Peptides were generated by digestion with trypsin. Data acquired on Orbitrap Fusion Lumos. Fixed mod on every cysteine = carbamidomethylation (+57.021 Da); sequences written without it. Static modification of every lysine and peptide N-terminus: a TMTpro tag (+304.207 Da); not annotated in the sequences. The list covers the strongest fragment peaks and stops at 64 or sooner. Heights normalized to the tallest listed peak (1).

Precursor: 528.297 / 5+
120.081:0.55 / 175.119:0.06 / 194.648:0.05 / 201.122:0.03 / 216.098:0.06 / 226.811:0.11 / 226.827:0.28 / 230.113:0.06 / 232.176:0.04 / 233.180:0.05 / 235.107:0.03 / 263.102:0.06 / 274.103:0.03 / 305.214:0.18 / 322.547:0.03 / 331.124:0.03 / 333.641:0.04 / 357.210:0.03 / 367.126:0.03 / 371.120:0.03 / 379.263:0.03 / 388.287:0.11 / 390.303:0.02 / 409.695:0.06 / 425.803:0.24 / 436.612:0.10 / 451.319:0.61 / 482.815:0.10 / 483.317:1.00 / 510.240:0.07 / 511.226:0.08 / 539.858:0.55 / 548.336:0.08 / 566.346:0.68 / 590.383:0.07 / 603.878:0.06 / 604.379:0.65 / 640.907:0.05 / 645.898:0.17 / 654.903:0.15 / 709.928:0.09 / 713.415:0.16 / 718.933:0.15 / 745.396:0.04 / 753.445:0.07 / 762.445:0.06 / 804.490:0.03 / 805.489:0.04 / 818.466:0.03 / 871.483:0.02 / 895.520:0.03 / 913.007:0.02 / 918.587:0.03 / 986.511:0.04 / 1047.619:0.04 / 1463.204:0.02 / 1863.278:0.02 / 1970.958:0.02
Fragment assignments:
- 451.32: y1
- 566.35: y2
- 713.42: y3
- 357.21: y3 2+
- 871.48: y5
- 986.51: y6
- 425.80: b2 2+
- 483.32: b3 2+
- 539.86: b4 2+
- 604.38: b5 2+
- 654.90: b6 2+
- 718.93: b7 2+
- 762.45: b8 2+
- 548.34: y2-H2O
- 645.90: b6-H2O 2+
- 709.93: b7-H2O 2+
- 753.45: b8-H2O 2+
- 390.30: a1
- 216.10: internal QS
- 230.11: internal TQ
- 235.11: internal FD-CO
- 263.10: internal FD
- 274.10: internal DGT
- 331.12: internal SQD
- 120.08: imm F
- 305.21: whole tag
Possible identities:
1) LKDLETQSQDGTFDK	0.99
PTMs: only the fixed ones
Elemental formula: C97[13C]21H192N22[15N]6O38
Monoisotopic mass: 2636.4479 Da
Share of listed intensity explained: 76%
Cleavages seen: 12 of 14
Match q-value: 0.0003
Observed mass: 2636.449 Da
Order taken from the database: L1-K2, G11-T12